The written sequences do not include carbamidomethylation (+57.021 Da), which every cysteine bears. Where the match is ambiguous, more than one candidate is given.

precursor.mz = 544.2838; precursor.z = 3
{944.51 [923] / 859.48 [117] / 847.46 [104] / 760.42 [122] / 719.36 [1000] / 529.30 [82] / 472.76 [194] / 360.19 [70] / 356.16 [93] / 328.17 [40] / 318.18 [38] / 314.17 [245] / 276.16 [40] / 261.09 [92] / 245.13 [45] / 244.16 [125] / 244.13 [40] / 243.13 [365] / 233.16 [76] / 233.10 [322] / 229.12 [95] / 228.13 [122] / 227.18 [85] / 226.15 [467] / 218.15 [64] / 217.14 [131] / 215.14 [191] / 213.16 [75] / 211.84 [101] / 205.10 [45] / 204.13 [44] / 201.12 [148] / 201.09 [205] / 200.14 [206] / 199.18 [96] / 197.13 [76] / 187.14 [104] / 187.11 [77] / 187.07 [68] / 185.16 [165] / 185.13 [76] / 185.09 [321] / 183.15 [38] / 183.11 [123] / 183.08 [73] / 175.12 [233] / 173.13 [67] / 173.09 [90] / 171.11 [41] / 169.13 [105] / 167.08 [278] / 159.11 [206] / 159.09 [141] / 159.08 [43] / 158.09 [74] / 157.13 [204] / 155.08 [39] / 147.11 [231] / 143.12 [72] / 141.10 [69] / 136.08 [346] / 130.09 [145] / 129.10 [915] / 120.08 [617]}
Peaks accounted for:
- 175.12: y1
- 719.36: y5
- 360.19: y5(2+)
- 847.46: y6
- 944.51: y7
- 472.76: y7(2+)
- 529.30: y8(2+)
- 261.09: b2
- 158.09: y1-NH3
- 356.16: b3-H2O
- 233.10: a2
- 314.17: int(IEA)
- 120.08: immonium F
- 159.09: immonium W
Sequences that fit:
1) EMIEAIPKPNFWR - 99%
Mods: none
Precursor mass error: -2.5 ppm
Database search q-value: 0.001
Precursor neutral mass: 1629.830 Da

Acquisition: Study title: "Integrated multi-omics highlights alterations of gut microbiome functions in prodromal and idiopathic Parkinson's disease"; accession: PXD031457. Sample details: organism: human gut metagenome; material: feces. Enzyme used for proteolysis: trypsin. The data come from Q Exactive HF.